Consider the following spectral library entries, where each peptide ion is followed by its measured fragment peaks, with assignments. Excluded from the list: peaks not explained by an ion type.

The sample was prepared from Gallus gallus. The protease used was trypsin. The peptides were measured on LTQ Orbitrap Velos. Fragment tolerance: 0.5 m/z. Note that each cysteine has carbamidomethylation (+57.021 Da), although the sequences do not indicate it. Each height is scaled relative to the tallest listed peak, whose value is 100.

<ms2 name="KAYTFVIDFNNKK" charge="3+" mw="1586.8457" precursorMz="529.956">
<mzs>383.53 440.06 503.29 594.36 613.70 650.41 695.22 710.45 711.45 730.80 765.47 766.44 878.57 879.75</mzs>
<intensities>19 40 18 9 19 24 46 33 12 100 47 18 21 8</intensities>
<ion>"y6++" "y7++" "y4" "b5-NH3" "y10++" "y5" "y11++" "b6" "b6 isotope" "y12++" "y6" "y6 isotope" "y7" "y7 isotope"</ion>
</ms2>
Confidence: 99%

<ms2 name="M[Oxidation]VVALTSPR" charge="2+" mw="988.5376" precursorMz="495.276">
<mzs>174.99 219.13 247.01 272.10 346.12 359.18 417.36 442.24 460.20 461.29 530.33 573.37 574.44 626.34 631.35 632.45 644.40 645.50 743.46 744.49</mzs>
<intensities>6 29 26 5 63 19 30 6 45 18 17 33 8 6 10 5 100 20 78 26</intensities>
<ion>"y1" "a2" "b2" "y2" "b3" "y3" "b4" "y4-H2O" "y4" "y4 isotope" "b5" "y5" "y5 isotope" "y6-H2O" "b6" "b6 isotope" "y6" "y6 isotope" "y7" "y7 isotope"</ion>
</ms2>
Confidence: 99%

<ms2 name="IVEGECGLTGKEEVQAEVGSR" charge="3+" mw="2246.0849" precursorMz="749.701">
<mzs>319.27 547.24 618.45 619.32 695.85 780.46 815.57 845.69 851.01 858.51 860.73 915.57 953.54 965.13 974.67 993.60 1018.43 1067.55</mzs>
<intensities>6 11 17 6 16 12 8 9 16 8 17 7 32 8 7 4 100 7</intensities>
<ion>"y3" "y5" "y6" "y6 isotope" "y13++" "y15++" "b15++" "y8" "b16++" "b8" "y16++" "b17++" "y18++" "b18++" "y9" "b19++" "y19++" "y20++"</ion>
</ms2>
Confidence: 99%